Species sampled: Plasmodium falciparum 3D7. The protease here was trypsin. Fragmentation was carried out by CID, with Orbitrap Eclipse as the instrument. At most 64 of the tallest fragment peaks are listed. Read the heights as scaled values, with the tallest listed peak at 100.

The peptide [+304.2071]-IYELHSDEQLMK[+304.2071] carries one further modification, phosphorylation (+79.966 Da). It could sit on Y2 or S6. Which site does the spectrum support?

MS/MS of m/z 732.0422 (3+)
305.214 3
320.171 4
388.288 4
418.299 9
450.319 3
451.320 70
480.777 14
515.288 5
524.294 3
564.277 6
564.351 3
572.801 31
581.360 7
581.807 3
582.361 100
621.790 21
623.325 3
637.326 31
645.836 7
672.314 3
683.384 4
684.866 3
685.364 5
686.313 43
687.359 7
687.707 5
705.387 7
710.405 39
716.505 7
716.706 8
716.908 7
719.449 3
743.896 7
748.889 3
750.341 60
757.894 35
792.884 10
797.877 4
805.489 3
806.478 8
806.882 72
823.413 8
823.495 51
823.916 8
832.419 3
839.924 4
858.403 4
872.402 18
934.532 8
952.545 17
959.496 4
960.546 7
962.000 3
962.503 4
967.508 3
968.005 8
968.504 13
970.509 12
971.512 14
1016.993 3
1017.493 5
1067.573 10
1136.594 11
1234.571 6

b5++ at 480.777, b2+ at 581.360 and b3+ at 710.405 can be matched with the modification on S6, but not with it on Y2. Modified at S6: [+304.2071]-IYELHS[+79.9663]DEQLMK[+304.2071].

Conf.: 0.99
What each peak is: 451.320 = y1+; 582.361 = y2+; 952.545 = y5+; 1067.573 = y6+; 1234.571 = y7+; 418.299 = b1+; 581.360 = b2+; 710.405 = b3+; 823.495 = b4+; 960.546 = b5+; 480.777 = b5++; 564.277 = b6++; 621.790 = b7++; 686.313 = b8++; 750.341 = b9++; 806.882 = b10++; 872.402 = b11++; 564.351 = y2-H2O+; 805.489 = y4-H2O+; 806.478 = y4-NH3+; 934.532 = y5-H2O+; 1136.594 = y7-H3PO4+; 839.924 = y11-H3PO4++; 515.288 = b6-H3PO4++; 572.801 = b7-H3PO4++; 637.326 = b8-H3PO4++; 757.894 = b10-H3PO4++; 797.877 = b10-H2O++; 823.413 = b11-H3PO4++; 305.214 = intact tag; 823.916 = b11-H3PO4++ isotope